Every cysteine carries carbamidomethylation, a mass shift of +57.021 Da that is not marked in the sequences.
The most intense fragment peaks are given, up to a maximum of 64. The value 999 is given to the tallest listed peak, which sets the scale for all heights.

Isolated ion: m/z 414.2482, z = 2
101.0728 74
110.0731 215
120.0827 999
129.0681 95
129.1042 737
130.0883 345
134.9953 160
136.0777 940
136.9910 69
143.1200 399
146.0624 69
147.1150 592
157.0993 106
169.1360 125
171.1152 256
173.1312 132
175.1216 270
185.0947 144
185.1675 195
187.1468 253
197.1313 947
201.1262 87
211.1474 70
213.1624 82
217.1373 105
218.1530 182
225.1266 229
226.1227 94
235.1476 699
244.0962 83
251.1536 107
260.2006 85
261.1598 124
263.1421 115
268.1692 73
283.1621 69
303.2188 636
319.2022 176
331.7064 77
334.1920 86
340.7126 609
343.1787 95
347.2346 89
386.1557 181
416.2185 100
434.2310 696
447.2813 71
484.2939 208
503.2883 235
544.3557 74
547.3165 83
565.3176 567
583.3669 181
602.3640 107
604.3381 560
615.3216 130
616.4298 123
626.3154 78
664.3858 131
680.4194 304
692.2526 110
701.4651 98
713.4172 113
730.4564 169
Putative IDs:
- FPVHLSK [high]
Mods: none; Formula: C40H62N10O9; Monoisotopic mass: 826.4701 Da; Precursor error: +14.2 ppm; Share of listed intensity explained: 30%; Bond coverage: 5 of 6; Precursor neutral mass: 826.482 Da
Labelled peaks: 110.0731 -> immonium H, 120.0827 -> immonium F, 129.1042 -> y1-18, 130.0883 -> y1-17, 147.1150 -> y1, 217.1373 -> a2, 331.7064 -> y6-18^2+, 334.1920 -> internal PVH, 340.7126 -> y6^2+, 347.2346 -> y3, 447.2813 -> internal PVHL, 484.2939 -> y4, 583.3669 -> y5, 680.4194 -> y6

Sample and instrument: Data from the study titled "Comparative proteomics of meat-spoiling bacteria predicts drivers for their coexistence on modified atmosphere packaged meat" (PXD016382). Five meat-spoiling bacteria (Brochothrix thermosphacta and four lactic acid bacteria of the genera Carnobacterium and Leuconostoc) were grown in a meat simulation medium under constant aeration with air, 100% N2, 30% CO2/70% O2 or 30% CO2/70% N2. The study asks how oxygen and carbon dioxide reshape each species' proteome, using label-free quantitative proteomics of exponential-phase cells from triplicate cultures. The sample: material: bacterial cells; medium: meat simulation medium; time: exponential growth phase. Peptides were generated by digestion with trypsin. Instrument: Q Exactive HF-X (fragmentation by HCD).